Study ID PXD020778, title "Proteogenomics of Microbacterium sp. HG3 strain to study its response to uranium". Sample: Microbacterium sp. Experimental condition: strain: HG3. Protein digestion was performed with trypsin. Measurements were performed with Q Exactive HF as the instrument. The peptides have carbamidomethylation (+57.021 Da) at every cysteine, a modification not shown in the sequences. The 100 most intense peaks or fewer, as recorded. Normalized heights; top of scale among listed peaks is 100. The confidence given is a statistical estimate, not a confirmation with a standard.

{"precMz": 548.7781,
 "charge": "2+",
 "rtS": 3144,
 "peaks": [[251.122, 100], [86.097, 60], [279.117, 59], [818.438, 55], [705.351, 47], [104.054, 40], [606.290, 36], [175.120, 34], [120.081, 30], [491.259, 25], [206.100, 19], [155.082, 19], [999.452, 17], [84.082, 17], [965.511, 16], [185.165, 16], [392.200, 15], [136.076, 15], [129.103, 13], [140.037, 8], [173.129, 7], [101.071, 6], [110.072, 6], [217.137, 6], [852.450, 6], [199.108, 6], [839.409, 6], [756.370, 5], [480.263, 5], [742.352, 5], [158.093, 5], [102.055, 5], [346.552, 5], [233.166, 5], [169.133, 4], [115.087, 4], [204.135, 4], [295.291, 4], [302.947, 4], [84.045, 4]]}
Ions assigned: 251.122 a2, 86.097 L/I immonium, 279.117 b2, 818.438 y7, 705.351 y6, 104.054 M immonium, 606.290 b5, 175.120 y1, 120.081 F immonium, 491.259 b4, 965.511 y8, 392.200 b3, 101.071 Q immonium, 158.093 y1-NH3, 84.045 Q-NH3 immonium
Interpretation: MFLVDTSQR [near certain, 99%]
Chemical formula: C47H77N13O15S
Monoisotopic mass: 1095.5383 Da
Precursor error: +3.1 ppm
Bond coverage: 6 of 8
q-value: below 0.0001
Residues whose order the peaks leave open: T6-Q8